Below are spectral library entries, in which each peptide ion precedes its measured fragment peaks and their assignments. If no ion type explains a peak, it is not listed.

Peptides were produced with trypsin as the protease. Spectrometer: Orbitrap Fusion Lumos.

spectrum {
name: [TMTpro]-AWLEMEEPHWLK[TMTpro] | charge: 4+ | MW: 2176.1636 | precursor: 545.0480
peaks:
562.331;1.00 b2+
451.320;0.87 y1+
376.251;0.72 b1+
750.484;0.54 y3+
564.401;0.47 y2+
534.334;0.35 a2+
804.456;0.32 b4+
159.091;0.26 W immonium
492.799;0.25 y5++
444.274;0.21 y4++
}
Certainty: very strong

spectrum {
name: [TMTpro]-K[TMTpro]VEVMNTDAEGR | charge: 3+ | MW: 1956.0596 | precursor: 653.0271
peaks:
432.220;1.00 y4+
232.140;0.43 y2+
763.428;0.43 b8++
483.317;0.33 b3++
1220.556;0.31 y11+
992.443;0.28 y9+
532.851;0.26 b4++
598.372;0.22 b5++
655.394;0.22 b6++
893.377;0.19 y8+
1121.482;0.19 y10+
863.466;0.16 b10++
762.336;0.15 y7+
369.263;0.15 b1++
647.022;0.13 precursor-H2O+++
418.798;0.12 b2++
648.294;0.10 y6+
798.946;0.10 b9++
547.246;0.09 y5+
305.215;0.08 whole tag
754.920;0.07 b8-NH3++
754.426;0.05 b8-H2O++
}
Certainty: very strong

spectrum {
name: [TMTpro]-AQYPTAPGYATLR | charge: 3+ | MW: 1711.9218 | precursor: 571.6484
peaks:
777.424;1.00 y7+
504.310;0.96 b2+
667.374;0.68 b3+
680.371;0.36 y6+
136.075;0.33 Y immonium
376.251;0.24 b1+
389.216;0.23 y7++
639.379;0.19 a3+
1046.560;0.15 y10+
848.462;0.14 y8+
175.119;0.14 y1+
949.510;0.13 y9+
623.346;0.10 y5+
476.313;0.10 a2+
865.476;0.08 b5+
305.215;0.08 whole tag
1028.550;0.07 y10-H2O+
389.182;0.07 internal-QYP
318.145;0.06 internal-PGY
348.258;0.06 a1+
460.286;0.05 y4+
760.399;0.04 y7-NH3+
847.461;0.04 b5-H2O+
}
Certainty: very strong

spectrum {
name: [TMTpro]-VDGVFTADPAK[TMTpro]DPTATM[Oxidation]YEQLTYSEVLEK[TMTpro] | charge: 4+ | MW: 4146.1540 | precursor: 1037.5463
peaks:
580.362;1.00 y2+
451.319;0.96 y1+
693.445;0.88 y3+
913.001;0.83 b12++
1109.577;0.68 b8+
855.990;0.61 b11++ iso1
855.487;0.43 b11++
1047.570;0.39 b15++
675.397;0.35 b4+
792.517;0.30 y4+
822.468;0.30 b5+
1012.560;0.24 b14++ iso1
1008.594;0.23 y6+
1171.645;0.22 y7+
519.308;0.18 b2+
1253.650;0.17 b18++ iso1
716.428;0.16 internal-DPAK[TMTpro]
1012.054;0.15 b14++
921.557;0.14 y5+
1272.699;0.14 y8+
1098.093;0.13 b16++
404.282;0.12 b1+
894.464;0.12 y12-H2O++
562.354;0.11 y2-H2O+
576.328;0.11 b3+
305.214;0.09 whole tag
136.075;0.09 Y immonium
1277.665;0.08 b10+
3337.620;0.08 b25-H2O+
994.546;0.07 b7+
1163.106;0.07 b17-NH3++
288.118;0.07 internal-TAD
904.495;0.07 b12-NH3++
1253.144;0.06 b18++
}
Certainty: very strong